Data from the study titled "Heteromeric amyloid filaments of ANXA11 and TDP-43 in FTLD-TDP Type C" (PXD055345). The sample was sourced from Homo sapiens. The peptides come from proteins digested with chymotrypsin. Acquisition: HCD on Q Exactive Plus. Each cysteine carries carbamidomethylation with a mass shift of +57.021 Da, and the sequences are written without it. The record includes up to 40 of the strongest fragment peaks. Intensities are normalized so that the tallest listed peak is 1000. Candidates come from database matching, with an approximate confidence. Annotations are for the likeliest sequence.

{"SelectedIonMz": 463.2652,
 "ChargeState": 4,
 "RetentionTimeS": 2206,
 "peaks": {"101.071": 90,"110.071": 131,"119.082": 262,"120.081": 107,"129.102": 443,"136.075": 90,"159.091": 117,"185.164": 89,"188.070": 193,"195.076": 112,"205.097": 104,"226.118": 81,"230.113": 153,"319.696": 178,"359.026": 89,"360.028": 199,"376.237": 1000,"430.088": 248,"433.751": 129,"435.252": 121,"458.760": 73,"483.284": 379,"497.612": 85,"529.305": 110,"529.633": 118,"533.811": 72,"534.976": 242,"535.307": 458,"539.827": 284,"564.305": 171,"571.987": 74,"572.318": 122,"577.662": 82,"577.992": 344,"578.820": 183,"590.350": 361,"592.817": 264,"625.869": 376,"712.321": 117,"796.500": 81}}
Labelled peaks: 101.071: Q immonium, 110.071: H immonium, 230.113: b2, 376.237: y6^2, 433.751: y7^2, 458.760: precursor-H2O^4, 483.284: y8^2, 539.827: y9^2, 590.350: y10^2, 625.869: y11^2
Best candidate: TQQNKATLVDHGIRRL (90%)
Theoretical neutral mass: 1849.0282 Da; Precursor error: +1.9 ppm; Matched intensity: 38%; Cleavages seen: 7 of 15; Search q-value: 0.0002; Protein match: Acetyl-CoA carboxylase 1 (ACACA, Q13085); Location: 1312-1327; Observed mass: 1849.032 Da